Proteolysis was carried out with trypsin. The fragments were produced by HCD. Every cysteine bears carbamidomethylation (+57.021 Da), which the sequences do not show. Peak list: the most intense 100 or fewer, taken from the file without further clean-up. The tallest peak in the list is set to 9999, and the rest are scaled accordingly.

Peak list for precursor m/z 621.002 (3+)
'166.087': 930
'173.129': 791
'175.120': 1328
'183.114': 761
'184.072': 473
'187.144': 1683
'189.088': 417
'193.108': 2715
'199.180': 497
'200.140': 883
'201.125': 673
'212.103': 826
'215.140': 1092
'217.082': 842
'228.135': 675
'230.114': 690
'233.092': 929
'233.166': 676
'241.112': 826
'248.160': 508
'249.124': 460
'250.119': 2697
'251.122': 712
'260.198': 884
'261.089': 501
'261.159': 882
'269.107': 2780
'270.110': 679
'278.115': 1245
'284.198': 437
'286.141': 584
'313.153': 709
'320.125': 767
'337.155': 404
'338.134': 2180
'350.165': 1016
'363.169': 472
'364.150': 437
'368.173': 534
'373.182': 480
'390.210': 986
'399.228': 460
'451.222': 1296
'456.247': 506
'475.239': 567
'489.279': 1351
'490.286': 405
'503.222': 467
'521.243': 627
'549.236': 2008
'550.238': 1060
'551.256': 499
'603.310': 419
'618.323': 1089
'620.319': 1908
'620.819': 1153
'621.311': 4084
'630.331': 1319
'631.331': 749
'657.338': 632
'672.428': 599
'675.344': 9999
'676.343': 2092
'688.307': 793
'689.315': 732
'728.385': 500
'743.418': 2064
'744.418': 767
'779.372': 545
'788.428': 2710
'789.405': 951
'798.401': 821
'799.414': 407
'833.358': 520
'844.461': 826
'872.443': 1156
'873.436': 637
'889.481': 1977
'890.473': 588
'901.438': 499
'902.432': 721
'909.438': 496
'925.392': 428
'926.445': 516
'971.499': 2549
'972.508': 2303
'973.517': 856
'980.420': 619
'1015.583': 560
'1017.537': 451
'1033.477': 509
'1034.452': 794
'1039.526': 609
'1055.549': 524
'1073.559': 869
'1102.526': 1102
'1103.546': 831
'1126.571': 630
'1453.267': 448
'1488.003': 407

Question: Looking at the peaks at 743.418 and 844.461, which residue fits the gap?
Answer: The residue matching the gap of 101.043 is threonine (T), residue mass 101.048.

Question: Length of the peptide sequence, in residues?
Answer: Its length is 16 residues.

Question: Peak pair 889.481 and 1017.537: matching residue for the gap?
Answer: It works out to 128.056, which fits glutamine (Q) (residue mass 128.059).

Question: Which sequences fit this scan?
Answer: KIEQMITQTLGEVSQR [almost certain]

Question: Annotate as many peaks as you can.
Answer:
675.344,y_6
788.428,y_7
676.343,y_6 13C
743.418,b_6
889.481,y_8
489.279,y_4
175.120,y_1
630.331,b_5
872.443,y_8-17
618.323,y_5
390.210,y_3
1073.559,b_9
844.461,b_7
744.418,b_6 13C
631.331,b_5 13C
657.338,y_6-18
286.141,internal-GEV
1055.549,b_9-18
373.182,y_3-17
399.228,internal-LGEV
1017.537,y_9
490.286,y_4 13C

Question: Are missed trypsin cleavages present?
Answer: 1 missed, following K1.

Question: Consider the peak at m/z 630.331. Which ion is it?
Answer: Ion b_5 is the peak at m/z 630.331: the first 5 residues (KIEQM), charge 1+.

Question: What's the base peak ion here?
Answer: The identity of the m/z 675.344 peak is y_6: the last 6 residues (GEVSQR), charge 1+.

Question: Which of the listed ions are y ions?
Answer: y1, y3, y4, y5, y6, y7, y8 and y9.